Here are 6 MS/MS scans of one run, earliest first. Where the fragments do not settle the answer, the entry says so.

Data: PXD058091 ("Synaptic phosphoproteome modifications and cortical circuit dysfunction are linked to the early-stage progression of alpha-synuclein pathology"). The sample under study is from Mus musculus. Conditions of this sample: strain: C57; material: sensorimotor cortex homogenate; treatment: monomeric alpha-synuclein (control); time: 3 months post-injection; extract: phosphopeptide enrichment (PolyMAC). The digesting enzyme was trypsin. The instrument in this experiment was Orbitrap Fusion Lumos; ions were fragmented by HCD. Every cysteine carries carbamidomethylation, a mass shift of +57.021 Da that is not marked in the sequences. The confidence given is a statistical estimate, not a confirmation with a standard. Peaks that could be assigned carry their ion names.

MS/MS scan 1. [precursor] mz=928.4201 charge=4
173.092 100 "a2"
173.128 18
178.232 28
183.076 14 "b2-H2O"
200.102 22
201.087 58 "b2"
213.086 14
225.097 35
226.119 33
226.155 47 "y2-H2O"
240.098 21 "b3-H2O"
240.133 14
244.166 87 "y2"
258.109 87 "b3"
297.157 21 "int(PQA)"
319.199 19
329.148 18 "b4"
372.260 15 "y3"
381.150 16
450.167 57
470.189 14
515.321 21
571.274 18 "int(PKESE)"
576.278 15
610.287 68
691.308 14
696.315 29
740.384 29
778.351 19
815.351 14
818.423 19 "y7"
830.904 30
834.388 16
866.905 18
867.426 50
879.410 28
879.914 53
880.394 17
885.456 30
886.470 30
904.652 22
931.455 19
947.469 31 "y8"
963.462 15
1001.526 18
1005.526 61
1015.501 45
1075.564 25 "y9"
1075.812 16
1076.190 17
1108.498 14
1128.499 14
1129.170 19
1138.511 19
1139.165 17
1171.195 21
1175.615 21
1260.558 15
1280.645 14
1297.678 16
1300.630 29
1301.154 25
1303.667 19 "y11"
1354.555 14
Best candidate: AEGAGTEEEGT[+79.9663]PKESEPQAAADATEVKESTEEKPK (confidence 50%); AEGAGTEEEGTPKES[+79.9663]EPQAAADATEVKESTEEKPK (confidence 25%); AEGAGT[+79.9663]EEEGTPKESEPQAAADATEVKESTEEKPK (confidence 5%); another sequence or form (confidence 20%)
Positional isomers that this scan does not fully resolve.

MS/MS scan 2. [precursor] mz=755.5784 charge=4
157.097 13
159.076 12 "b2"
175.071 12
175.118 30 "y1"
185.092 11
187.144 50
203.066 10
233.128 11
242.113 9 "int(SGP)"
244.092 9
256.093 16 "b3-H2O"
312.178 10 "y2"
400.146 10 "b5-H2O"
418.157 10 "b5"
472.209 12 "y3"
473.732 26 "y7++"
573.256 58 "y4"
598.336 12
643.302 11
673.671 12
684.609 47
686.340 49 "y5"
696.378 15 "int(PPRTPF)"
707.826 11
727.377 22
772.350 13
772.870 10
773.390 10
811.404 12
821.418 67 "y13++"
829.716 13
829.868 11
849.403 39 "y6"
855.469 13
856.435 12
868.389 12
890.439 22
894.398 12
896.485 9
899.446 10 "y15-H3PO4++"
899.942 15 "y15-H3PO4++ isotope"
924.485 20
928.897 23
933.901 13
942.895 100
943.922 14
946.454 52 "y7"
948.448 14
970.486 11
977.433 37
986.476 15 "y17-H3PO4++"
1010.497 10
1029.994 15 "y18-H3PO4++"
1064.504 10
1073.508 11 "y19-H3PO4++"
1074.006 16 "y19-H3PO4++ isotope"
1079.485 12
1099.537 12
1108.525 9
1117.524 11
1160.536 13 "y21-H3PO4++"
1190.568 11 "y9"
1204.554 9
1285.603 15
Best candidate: ASDSGPSSSSSSSSS[+79.9663]PPRTPFPYITCHR (confidence 75%); ASDSGPSSSSSSSS[+79.9663]SPPRTPFPYITCHR (confidence 20%)
Positional isomers that this scan does not fully resolve.

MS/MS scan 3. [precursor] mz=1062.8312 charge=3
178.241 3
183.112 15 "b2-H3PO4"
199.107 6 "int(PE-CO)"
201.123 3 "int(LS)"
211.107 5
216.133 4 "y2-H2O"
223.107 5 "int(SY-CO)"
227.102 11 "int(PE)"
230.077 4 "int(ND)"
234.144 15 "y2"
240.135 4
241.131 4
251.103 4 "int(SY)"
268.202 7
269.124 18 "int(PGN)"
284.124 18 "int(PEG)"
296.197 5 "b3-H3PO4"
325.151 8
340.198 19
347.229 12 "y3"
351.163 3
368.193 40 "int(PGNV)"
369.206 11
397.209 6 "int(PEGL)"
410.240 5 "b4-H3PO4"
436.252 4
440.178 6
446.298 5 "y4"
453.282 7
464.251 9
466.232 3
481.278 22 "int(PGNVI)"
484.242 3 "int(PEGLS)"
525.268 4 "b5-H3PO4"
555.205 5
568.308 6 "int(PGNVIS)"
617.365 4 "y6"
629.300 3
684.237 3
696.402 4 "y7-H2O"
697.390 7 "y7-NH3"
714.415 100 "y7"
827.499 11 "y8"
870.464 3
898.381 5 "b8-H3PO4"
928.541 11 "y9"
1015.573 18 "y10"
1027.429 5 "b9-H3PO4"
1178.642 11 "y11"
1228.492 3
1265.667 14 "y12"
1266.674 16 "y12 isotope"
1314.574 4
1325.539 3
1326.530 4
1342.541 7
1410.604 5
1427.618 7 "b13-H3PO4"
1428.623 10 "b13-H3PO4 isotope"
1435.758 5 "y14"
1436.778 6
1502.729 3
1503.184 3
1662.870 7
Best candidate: IS[+79.9663]LNDDEEEKGTNPEGLSYSTLPGNVISK (confidence 95%)
Stretches of unproven order: I1-E15, G16-L17, G24-N25, S28-K29

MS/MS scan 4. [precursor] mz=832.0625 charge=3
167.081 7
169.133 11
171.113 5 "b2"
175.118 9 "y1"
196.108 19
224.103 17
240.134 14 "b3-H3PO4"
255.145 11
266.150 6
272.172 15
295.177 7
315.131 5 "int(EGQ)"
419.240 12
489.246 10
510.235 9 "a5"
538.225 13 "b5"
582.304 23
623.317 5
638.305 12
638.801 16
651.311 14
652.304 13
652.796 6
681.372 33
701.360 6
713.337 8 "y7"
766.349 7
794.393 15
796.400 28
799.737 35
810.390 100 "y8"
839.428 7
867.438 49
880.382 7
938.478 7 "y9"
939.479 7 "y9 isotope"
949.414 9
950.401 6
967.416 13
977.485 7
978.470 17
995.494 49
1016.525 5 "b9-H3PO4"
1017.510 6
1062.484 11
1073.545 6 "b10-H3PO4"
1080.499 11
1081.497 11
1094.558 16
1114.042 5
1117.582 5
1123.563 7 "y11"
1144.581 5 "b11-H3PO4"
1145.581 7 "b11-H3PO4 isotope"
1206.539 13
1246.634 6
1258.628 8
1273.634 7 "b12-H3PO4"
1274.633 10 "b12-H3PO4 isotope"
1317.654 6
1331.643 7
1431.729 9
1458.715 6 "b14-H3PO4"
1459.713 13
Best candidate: GLS[+79.9663]LSRFSWGAEGQKPGFGYGGR (confidence 35%); GLSLSRFS[+79.9663]WGAEGQKPGFGYGGR (confidence 35%); GLSLS[+79.9663]RFSWGAEGQKPGFGYGGR (confidence 25%)
Positional isomers that this scan does not fully resolve.

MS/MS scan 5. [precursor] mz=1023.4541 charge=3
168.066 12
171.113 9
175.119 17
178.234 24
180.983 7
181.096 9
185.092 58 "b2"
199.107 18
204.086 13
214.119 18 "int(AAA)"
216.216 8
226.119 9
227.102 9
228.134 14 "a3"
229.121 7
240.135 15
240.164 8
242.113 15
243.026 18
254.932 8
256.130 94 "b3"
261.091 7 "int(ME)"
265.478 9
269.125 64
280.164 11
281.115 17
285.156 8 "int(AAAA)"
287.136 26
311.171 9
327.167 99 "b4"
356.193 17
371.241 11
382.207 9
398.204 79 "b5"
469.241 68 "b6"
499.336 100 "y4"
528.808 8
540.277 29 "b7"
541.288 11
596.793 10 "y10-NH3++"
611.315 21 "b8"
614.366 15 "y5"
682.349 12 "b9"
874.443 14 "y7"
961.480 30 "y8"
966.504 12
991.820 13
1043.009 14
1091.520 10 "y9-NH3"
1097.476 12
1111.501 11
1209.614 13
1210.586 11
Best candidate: [+42.0106]-AAAAAAAAAAAAGDSDSW[+15.9949]DADTFSMEDPVRK (confidence 85%); another sequence or form (confidence 15%)
Stretches of unproven order: A1-A2, A10-F23, M25-E26, P28-K31

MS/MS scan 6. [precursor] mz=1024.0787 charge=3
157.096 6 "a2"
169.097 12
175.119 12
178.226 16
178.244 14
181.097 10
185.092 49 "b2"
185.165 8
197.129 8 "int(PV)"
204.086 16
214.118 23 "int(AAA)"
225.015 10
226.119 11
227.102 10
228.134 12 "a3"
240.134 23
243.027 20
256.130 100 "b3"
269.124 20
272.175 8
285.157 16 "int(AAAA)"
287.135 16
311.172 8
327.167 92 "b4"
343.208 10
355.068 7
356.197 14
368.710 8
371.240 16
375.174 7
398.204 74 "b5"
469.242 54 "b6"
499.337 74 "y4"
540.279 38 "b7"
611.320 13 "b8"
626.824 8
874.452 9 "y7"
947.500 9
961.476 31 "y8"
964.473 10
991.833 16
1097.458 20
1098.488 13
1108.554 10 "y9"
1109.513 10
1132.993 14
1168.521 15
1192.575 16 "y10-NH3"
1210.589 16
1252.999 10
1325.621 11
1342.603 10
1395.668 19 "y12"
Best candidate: [+42.0106]-AAAAAAAAAAGDS[+79.9663]DS[+79.9663]WDADTFSMEDPVRK (confidence 85%); another sequence or form (confidence 15%)
Stretches of unproven order: A1-A2, A9-D17, A18-T20, M23-D25, P26-K29